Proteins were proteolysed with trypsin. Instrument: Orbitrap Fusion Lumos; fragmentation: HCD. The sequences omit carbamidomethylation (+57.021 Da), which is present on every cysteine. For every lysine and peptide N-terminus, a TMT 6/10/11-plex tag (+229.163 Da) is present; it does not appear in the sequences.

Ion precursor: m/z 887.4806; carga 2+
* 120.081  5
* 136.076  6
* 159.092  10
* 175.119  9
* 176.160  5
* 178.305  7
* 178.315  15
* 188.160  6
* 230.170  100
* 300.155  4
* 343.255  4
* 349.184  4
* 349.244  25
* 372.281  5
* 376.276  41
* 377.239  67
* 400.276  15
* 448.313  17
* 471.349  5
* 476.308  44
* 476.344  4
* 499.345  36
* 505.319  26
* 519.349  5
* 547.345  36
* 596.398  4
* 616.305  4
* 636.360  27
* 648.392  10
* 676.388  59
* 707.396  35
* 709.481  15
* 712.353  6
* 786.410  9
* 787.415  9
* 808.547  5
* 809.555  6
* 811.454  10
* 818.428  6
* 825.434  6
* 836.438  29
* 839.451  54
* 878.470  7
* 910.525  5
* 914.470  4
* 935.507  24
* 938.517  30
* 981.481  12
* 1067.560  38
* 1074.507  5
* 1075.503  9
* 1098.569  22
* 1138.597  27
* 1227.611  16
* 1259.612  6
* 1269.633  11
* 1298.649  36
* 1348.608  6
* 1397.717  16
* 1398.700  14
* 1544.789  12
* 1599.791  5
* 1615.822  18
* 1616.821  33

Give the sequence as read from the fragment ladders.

Given a precursor m/z of 887.4806 and a charge of 2+, the neutral mass equals 1772.947 Da.

For the y series, read from the C-terminus and start from water plus a proton (19.018):
y1 376.276: +357.258 = K(+229.16)
y2 505.319: +129.043 = E
y3 636.360: +131.041 = M
y4 707.396: +71.036 = A
y5 836.438: +129.042 = E
y6 935.507: +99.069 = V
y7 1098.569: +163.062 = Y
y8 1227.611: +129.042 = E
y9 1298.649: +71.038 = A
y10 1397.717: +99.068 = V
Remainder from the last y ion to MH+: 376.24 = F with the terminal +229.16

Starting from a proton (1.007), the b series reads from the N-terminus:
b1 377.239: +376.232 = F with the terminal +229.16
b2 476.308: +99.069 = V
b3 547.345: +71.037 = A
b4 676.388: +129.043 = E
b5 839.451: +163.063 = Y
b6 938.517: +99.066 = V
b7 1067.560: +129.043 = E
b8 1138.597: +71.037 = A
b9 1269.633: +131.036 = M
Interval from the last b ion to the full peptide (MH+ less H2O): 486.31 = possibly E + K(+229.16) (order not shown)

The peptide assignment is FVAEYVEAMEK, for which the calculated mass is 1772.942 Da.

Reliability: secure
Annotation: 230.170 is cleaved tag | 377.239 is b1 | 676.388 is b4 | 839.451 is b5 | 476.308 is b2 | 376.276 is y1 | 1067.560 is b7 | 547.345 is b3 | 1298.649 is y9 | 707.396 is y4 | 938.517 is b6 | 836.438 is y5 | 636.360 is y3 | 1138.597 is b8 | 505.319 is y2 | 349.244 is a1 | 935.507 is y6 | 1098.569 is y7 | 448.313 is a2 | 1227.611 is y8 | 1397.717 is y10 | 1269.633 is b9 | 811.454 is a5 | 648.392 is a4 | 878.470 is p-H2O²⁺ | 136.076 is Imm-Y | 818.428 is y5-H2O | 519.349 is a3 | 910.525 is a6 | 120.081 is Imm-F | 300.155 is VAE internal